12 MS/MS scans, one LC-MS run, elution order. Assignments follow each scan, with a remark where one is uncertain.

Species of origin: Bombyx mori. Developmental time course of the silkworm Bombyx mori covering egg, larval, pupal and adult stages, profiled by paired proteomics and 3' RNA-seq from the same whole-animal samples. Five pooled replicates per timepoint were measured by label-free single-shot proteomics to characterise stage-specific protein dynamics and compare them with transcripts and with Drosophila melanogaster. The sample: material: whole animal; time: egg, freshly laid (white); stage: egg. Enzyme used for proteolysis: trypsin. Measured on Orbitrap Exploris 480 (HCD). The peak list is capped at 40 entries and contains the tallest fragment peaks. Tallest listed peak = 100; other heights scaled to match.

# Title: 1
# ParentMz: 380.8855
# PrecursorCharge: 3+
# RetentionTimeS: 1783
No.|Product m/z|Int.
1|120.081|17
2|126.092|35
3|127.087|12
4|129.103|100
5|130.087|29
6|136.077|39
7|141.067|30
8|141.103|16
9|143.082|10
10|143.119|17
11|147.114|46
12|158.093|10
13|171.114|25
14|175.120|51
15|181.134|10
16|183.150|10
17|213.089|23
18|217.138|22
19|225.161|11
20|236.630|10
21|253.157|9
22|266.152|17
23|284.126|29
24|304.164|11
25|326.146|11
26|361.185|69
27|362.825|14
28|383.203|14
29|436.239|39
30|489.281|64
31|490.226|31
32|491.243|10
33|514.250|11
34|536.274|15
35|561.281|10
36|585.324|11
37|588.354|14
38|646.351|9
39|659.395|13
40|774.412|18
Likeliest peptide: [+42.0106]-KVPDAVKGER (0.80)
Observed mass: 1139.635 Da
Assignments: {"143.119": "a1+", "158.093": "y1-NH3+", "171.114": "b1+", "175.120": "y1+", "236.630": "y4-NH3++", "253.157": "b2-NH3+", "284.126": "int. PDA", "304.164": "y2+", "361.185": "y3+", "436.239": "y8++", "489.281": "y4+", "536.274": "b5-NH3+", "588.354": "y5+", "659.395": "y6+", "774.412": "y7+"}

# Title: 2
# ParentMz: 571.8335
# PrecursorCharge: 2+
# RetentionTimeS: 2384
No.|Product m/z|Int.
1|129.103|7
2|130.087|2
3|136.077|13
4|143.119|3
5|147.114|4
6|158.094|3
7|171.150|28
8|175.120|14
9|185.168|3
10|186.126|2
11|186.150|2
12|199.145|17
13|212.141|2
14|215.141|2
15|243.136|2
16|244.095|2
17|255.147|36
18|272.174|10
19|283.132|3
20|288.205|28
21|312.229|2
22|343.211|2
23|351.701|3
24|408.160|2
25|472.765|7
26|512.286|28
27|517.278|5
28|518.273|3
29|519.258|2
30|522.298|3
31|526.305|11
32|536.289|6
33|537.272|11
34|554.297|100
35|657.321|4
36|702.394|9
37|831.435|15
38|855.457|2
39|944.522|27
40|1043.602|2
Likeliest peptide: VVLEK[+57.0215]NDLR (0.75)
Observed mass: 1141.652 Da
Assignments: {"158.094": "y1-NH3+", "171.150": "a2+", "175.120": "y1+", "199.145": "b2+", "288.205": "y2+", "312.229": "b3+", "351.701": "y5++", "472.765": "y7++", "517.278": "y4+", "522.298": "y8++", "702.394": "y5+", "831.435": "y6+", "855.457": "b7+", "944.522": "y7+", "1043.602": "y8+"}

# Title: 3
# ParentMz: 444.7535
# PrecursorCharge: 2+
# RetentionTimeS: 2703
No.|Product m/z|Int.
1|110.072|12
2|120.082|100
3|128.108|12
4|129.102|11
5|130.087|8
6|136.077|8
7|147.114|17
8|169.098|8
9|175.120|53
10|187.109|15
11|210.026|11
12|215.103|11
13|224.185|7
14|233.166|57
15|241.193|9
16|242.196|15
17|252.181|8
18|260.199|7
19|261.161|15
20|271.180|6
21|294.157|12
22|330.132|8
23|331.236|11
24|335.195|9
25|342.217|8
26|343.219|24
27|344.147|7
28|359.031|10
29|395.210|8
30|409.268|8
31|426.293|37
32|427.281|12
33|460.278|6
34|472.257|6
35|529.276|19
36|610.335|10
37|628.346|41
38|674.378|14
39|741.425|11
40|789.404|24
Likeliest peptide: FLVGHTSK (0.99)
Modified residues: none; Molecular formula: C41H65N11O11; Bond coverage: 6 of 7; Observed mass: 887.492 Da; Residues whose order the peaks leave open: T6-S7
Assignments: {"110.072": "imm H", "120.082": "imm F", "129.102": "y1-H2O+", "130.087": "y1-NH3+", "147.114": "y1+", "233.166": "a2+", "261.161": "b2+", "294.157": "int. VGH", "335.195": "y3+", "342.217": "b3-H2O+", "395.210": "int. VGHT", "472.257": "y4+", "529.276": "y5+", "610.335": "y6-H2O+", "628.346": "y6+", "741.425": "y7+"}

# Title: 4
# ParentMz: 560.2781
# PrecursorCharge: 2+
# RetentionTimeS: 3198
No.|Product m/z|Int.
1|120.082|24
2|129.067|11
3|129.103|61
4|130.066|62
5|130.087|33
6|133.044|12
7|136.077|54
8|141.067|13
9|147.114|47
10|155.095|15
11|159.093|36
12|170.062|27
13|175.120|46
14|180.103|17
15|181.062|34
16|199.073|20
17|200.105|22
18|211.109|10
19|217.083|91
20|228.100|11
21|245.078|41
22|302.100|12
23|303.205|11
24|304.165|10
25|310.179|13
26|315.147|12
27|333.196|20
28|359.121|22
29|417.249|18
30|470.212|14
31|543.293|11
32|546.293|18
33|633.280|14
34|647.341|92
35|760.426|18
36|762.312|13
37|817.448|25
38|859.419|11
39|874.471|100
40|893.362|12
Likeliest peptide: DEGGITEIER as its M+1 isotope (0.90)
Modified residues: none; Molecular formula: C45H75N13O20; Bond coverage: 8 of 9; Protein's organism: Bombyx mori; Observed mass: 1118.542 Da (M+1 peak); Residues whose order the peaks leave open: D1-E2
Assignments: {"175.120": "y1+", "217.083": "a2+", "245.078": "b2+", "302.100": "b3+", "304.165": "y2+", "359.121": "b4+", "417.249": "y3+", "546.293": "y4+", "647.341": "y5+", "760.426": "y6+", "817.448": "y7+", "874.471": "y8+"}

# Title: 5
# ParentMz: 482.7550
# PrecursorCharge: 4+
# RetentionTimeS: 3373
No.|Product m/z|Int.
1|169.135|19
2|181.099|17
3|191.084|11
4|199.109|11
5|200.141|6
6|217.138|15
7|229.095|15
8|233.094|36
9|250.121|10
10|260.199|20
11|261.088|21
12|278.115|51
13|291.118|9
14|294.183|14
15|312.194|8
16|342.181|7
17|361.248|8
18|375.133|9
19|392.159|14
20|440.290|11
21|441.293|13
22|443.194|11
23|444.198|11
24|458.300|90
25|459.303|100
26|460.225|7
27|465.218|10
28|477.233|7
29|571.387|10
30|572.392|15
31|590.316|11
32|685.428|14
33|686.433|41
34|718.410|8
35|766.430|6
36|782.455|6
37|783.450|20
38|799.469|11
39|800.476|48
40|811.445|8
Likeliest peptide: IMSTEDKQYLKLDNTK as its M+1 isotope (0.60)
Observed mass: 1926.991 Da (M+1 peak)
Assignments: {"217.138": "a2+", "477.233": "y4+", "590.316": "y5+", "718.410": "y6+"}

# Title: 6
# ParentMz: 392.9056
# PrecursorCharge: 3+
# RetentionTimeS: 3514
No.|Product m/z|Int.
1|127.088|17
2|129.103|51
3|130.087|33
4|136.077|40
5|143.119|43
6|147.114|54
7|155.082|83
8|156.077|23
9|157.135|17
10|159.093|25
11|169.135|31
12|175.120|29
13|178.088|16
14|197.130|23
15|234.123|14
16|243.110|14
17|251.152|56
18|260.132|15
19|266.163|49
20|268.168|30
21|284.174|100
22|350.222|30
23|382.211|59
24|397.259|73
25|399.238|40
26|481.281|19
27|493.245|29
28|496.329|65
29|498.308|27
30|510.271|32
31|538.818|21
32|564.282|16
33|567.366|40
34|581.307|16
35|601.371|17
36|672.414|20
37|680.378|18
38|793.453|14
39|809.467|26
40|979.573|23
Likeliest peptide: VPGLNQAVLHK as its M+1 isotope (0.99)
Modified residues: none; Molecular formula: C53H90N16O14; Bond coverage: 9 of 10; Observed mass: 1175.695 Da (M+1 peak); Residues whose order the peaks leave open: G3-L4
Assignments: {"129.103": "y1-H2O+", "130.087": "y1-NH3+", "147.114": "y1+", "169.135": "a2+", "197.130": "b2+", "266.163": "y2-H2O+", "268.168": "int. PGL", "284.174": "y2+", "350.222": "int. VLH", "382.211": "int. PGLN", "397.259": "y3+", "481.281": "b5+", "496.329": "y4+", "510.271": "int. PGLNQ", "538.818": "y10++", "567.366": "y5+", "581.307": "int. PGLNQA", "680.378": "b7+", "809.467": "y7+", "979.573": "y9+"}

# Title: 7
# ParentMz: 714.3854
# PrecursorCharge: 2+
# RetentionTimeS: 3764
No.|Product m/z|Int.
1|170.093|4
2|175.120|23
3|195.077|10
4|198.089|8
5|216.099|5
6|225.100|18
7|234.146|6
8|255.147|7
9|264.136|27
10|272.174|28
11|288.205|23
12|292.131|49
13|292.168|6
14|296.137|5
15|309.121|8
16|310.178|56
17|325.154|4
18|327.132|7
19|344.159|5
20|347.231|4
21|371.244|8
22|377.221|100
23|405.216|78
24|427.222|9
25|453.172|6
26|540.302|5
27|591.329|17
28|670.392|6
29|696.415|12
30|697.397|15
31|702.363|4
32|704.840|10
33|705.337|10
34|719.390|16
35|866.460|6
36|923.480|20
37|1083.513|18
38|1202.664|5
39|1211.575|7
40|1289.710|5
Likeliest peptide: HSAIDAIDKELSK as its M+1 isotope (0.80)
Observed mass: 1426.756 Da (M+1 peak)
Assignments: {"225.100": "b2+", "234.146": "y2+", "296.137": "b3+", "347.231": "y3+", "1202.664": "y11+", "1289.710": "y12+"}

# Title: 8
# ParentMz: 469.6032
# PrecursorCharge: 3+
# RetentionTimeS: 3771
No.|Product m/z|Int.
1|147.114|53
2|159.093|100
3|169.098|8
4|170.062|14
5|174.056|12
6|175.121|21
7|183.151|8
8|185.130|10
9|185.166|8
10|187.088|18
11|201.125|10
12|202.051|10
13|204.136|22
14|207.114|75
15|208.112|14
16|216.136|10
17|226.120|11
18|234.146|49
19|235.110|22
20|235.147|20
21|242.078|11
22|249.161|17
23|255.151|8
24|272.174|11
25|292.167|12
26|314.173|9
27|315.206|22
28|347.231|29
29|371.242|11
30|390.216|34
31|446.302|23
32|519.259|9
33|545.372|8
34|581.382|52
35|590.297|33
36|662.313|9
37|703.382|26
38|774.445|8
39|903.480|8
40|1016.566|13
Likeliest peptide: VYKLENN[+0.9840]VVLSK (0.50) or VYKLEN[+0.9840]NVVLSK (0.45)
Too few site-determining ions to place the modification firmly.
Observed mass: 1405.788 Da
Assignments, assuming the first: {"147.114": "y1+", "216.136": "y2-H2O+", "234.146": "y2+", "235.147": "a2+", "314.173": "int. N[+0.9840]VV", "347.231": "y3+", "446.302": "y4+", "545.372": "y5+", "774.445": "y7+", "903.480": "y8+", "1016.566": "y9+"}

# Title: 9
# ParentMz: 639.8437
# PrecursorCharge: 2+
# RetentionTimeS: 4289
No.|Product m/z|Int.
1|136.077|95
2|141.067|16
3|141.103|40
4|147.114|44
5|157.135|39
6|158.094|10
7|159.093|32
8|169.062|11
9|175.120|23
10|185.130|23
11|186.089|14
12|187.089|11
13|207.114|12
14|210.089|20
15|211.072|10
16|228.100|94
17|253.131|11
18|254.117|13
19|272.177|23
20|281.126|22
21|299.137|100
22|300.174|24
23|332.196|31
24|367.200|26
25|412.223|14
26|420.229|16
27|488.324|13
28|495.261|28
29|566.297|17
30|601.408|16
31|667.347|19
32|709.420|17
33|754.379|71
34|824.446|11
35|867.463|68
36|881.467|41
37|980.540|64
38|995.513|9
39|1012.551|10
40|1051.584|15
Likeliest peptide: [+42.0106]-ANALLSTAYGQK (0.70)
Observed mass: 1277.673 Da
Assignments: {"136.077": "imm Y", "147.114": "y1+", "157.135": "int. AL-CO", "158.094": "int. NA-CO", "185.130": "int. AL", "186.089": "int. NA", "210.089": "b2-H2O+", "211.072": "b2-NH3+", "228.100": "b2+", "281.126": "b3-H2O+", "299.137": "b3+", "332.196": "y3+", "412.223": "b4+", "495.261": "y4+", "566.297": "y5+", "667.347": "y6+", "754.379": "y7+", "867.463": "y8+", "980.540": "y9+", "1051.584": "y10+"}

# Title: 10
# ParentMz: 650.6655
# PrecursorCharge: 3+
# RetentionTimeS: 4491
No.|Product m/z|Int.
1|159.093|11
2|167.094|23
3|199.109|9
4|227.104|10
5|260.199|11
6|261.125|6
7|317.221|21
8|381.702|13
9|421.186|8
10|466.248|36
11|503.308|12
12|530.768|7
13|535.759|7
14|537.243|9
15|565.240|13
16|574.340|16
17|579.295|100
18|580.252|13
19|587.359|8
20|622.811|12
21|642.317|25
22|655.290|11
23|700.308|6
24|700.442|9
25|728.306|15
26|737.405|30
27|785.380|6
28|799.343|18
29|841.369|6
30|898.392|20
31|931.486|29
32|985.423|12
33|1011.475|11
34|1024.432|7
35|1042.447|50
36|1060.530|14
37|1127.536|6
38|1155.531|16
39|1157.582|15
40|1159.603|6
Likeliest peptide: VGDGHNPLSDEQLQNVVK as its M+1 isotope (0.60)
Observed mass: 1948.975 Da (M+1 peak)
Assignments: {"580.252": "b6+", "587.359": "y5+", "700.442": "y6+", "1159.603": "y10+"}

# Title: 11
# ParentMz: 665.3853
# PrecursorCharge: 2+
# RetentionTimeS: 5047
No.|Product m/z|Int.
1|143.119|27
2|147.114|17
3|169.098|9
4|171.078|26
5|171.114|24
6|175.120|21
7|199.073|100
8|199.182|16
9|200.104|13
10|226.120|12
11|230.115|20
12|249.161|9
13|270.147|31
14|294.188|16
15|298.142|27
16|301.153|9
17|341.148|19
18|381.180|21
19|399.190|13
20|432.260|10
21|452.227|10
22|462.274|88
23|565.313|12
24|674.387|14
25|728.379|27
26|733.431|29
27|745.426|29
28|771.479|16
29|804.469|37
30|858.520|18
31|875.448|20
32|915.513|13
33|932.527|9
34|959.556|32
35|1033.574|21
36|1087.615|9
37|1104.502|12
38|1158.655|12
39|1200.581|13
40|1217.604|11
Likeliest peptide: AVAQTLALEGLSR as its M+1 isotope (0.99)
Modified residues: none; Molecular formula: C57H101N17O19; Bond coverage: 8 of 12; Protein's organism: Bombyx mori; Observed mass: 1328.756 Da (M+1 peak); Residues whose order the peaks leave open: A1-V2, L8-E9, G10-S12
Assignments: {"143.119": "a2+", "171.114": "b2+", "175.120": "y1+", "301.153": "int. AQT", "432.260": "y4+", "674.387": "y6+", "745.426": "y7+", "858.520": "y8+", "959.556": "y9+", "1087.615": "y10+", "1158.655": "y11+"}

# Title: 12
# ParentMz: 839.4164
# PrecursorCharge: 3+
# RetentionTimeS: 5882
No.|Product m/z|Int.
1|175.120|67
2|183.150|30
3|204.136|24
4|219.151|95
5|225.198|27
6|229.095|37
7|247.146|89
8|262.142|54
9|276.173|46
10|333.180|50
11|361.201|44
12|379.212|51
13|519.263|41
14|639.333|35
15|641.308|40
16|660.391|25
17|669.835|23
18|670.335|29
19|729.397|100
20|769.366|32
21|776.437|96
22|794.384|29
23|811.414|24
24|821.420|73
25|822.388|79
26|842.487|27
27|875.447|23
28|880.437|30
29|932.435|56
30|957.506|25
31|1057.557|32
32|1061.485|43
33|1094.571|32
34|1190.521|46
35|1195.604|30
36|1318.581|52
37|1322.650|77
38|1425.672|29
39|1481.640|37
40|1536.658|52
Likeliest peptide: VFFKDEGGPISPM[+15.9949]HDIPLWADK as its M+1 isotope (0.85)
Modified residues: oxidation on M13; Molecular formula: C117H171N27O33S; Bond coverage: 12 of 21; Observed mass: 2515.227 Da (M+1 peak); Residues whose order the peaks leave open: V1-F2, F3-E6, P9-I10, P12-M13, P17-L18, D21-K22
Assignments: {"219.151": "a2+", "247.146": "b2+", "262.142": "y2+", "333.180": "y3+", "519.263": "y4+", "669.835": "y11++", "670.335": "y11++ isotope", "729.397": "y6+", "842.487": "y7+", "875.447": "y16++", "880.437": "b8+", "957.506": "y8+", "1094.571": "y9+", "1425.672": "y12+"}